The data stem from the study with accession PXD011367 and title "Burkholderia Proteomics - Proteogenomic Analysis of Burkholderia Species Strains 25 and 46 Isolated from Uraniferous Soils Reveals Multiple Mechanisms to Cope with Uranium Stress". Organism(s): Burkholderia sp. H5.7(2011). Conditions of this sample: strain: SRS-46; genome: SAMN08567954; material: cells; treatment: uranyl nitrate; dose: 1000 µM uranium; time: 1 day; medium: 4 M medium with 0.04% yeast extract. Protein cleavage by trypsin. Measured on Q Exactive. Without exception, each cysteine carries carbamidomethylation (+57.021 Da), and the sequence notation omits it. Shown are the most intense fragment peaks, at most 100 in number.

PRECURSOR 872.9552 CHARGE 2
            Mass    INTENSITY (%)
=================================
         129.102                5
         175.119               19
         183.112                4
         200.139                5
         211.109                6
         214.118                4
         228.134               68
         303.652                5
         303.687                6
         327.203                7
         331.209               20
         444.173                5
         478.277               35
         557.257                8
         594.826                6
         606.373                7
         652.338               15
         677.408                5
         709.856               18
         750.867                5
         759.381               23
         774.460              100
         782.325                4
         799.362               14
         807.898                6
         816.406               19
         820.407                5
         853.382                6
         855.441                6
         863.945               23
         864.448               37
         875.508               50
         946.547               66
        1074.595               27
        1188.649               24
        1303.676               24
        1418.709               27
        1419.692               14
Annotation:
y1 +R: 175.119
y3 +GV: 331.209
y4 +F: 478.277
y5 +K: 606.373
y6 +A: 677.408
y7 +P: 774.460
y8 +T: 875.508
y9 +A: 946.547
y10 +Q: 1074.595
y11 +N: 1188.649
y11(2+): 594.826
y12 +D: 1303.676
y12(2+): 652.338
y13 +D: 1418.709
y13(2+): 709.856
y14(2+) +V: 759.381
y15(2+) +N: 816.406
b2 +IN: 228.134
b3 +V: 327.203
b5 +DD: 557.257
b7 +NQ: 799.362
y14-NH3(2+): 750.867
y15-NH3(2+): 807.898
b2-NH3: 211.109
b7-NH3: 782.325
a2: 200.139
precursor-H2O(2+): 863.945
precursor-NH3(2+): 864.448
internal NV: 214.118
internal NVDD: 444.173
Rank 1: INVDDNQATPAKFGVR
Chance of being right: 0.99
Chemical formula: C75H121N23O25
Calculated monoisotopic mass: 1743.8904 Da
Precursor mass error: +3.1 ppm
Protein: Thioredoxin (BGV66_23190, A0A106WB74)
Measured neutral mass: 1743.896 Da
Order taken from the database: G14-V15